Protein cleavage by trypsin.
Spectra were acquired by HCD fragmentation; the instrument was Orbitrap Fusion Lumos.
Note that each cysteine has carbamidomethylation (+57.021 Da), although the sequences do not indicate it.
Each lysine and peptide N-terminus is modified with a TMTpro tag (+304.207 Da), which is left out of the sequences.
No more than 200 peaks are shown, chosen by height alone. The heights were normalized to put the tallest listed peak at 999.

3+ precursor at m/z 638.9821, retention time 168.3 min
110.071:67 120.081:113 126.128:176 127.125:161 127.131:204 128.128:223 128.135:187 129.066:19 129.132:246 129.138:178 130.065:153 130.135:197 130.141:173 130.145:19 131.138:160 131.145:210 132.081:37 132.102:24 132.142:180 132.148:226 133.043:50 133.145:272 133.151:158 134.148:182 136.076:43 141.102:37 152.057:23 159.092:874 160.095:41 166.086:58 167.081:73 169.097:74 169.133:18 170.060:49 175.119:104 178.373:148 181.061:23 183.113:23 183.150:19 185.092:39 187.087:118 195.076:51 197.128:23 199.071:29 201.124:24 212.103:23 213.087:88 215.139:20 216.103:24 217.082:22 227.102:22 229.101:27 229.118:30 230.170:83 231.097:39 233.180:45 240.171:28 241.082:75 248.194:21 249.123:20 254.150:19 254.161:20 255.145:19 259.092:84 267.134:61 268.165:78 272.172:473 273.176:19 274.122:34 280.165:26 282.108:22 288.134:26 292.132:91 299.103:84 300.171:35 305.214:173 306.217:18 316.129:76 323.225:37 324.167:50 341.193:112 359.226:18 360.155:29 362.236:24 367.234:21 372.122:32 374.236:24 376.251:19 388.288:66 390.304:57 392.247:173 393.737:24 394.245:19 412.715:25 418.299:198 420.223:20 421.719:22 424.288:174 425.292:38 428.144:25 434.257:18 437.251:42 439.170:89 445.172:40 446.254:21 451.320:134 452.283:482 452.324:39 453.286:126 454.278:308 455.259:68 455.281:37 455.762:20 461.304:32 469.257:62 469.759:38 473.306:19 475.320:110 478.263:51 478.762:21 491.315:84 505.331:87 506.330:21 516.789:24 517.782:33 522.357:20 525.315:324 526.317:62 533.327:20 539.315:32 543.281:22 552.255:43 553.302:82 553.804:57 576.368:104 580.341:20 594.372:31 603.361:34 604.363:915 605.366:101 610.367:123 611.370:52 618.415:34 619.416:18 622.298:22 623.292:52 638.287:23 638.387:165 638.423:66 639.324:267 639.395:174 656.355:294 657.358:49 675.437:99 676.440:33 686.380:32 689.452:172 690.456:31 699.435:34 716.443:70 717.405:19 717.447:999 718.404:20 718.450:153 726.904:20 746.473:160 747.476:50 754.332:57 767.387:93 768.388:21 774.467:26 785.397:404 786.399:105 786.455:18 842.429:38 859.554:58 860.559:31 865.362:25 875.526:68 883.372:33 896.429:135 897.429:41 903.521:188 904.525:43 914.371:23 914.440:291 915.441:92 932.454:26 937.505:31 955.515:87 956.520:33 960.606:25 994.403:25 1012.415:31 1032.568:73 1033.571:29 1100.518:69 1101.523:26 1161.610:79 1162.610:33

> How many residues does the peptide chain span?
Number of residues: 13.

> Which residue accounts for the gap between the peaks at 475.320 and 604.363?
That is a gap of 129.043, so it matches glutamate (E) (residue mass 129.043).

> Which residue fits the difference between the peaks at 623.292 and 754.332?
Taking the difference yields 131.040, in agreement with methionine (M), residue mass 131.040.

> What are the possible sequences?
LGELWEEMALS(ph)PR (99%)

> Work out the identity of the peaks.
reporter 126.13, reporter 127.13, reporter 127.13, reporter 128.13, reporter 128.14, reporter 129.13, reporter 129.14, reporter 130.14, reporter 130.14, reporter 130.15, reporter 131.14, reporter 131.15, reporter 132.14, reporter 132.15, reporter 133.15, reporter 133.15, reporter 134.15, imm(W) 159.09, imm(W) isotope 160.10, y1 175.12, internal-EE-CO 231.10, internal-EE-H2O 241.08, y2-H2O 254.16, y2-NH3 255.15, internal-EE 259.09, y2 272.17, y2 isotope 273.18, internal-WE-CO 288.13, internal-LW 300.17, cleaved tag 305.21, cleaved tag isotope 306.22, internal-WE 316.13, y3-H3PO4 341.19, a1 390.30, b1 418.30, y3 439.17, internal-WEE 445.17, y4-H3PO4 454.28, y4-H3PO4 isotope 455.28, b2 475.32, y5-H3PO4 525.32, y5-H3PO4 isotope 526.32, y4 552.26, a3 576.37, b3 604.36, b3 isotope 605.37, y5 623.29, y6-H3PO4 656.36, y6-H3PO4 isotope 657.36, a4 689.45, a4 isotope 690.46, b4-H2O 699.44, b4 717.45, b4 isotope 718.45, y6 754.33, y7-H3PO4 785.40, y7-H3PO4 isotope 786.40, y7-H2O 865.36, a5 875.53, y7 883.37, b5 903.52, b5 isotope 904.53, y8-H3PO4 914.44, y8-H3PO4 isotope 915.44, y8-H2O 994.40, y8 1012.42, b6 1032.57, b6 isotope 1033.57, y9-H3PO4 1100.52, y9-H3PO4 isotope 1101.52, b7 1161.61, b7 isotope 1162.61

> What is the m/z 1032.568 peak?
The peak at m/z 1032.568 comes from b6, that is, the first 6 residues (LGELWE), charge 1+.

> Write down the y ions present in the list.
y1, y2, y3, y4, y5, y6, y7 and y8.

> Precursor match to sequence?
The calculated value is m/z 638.9834, and the resulting error is -2.0 ppm.

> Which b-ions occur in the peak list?
b1, b2, b3, b4, b5, b6 and b7.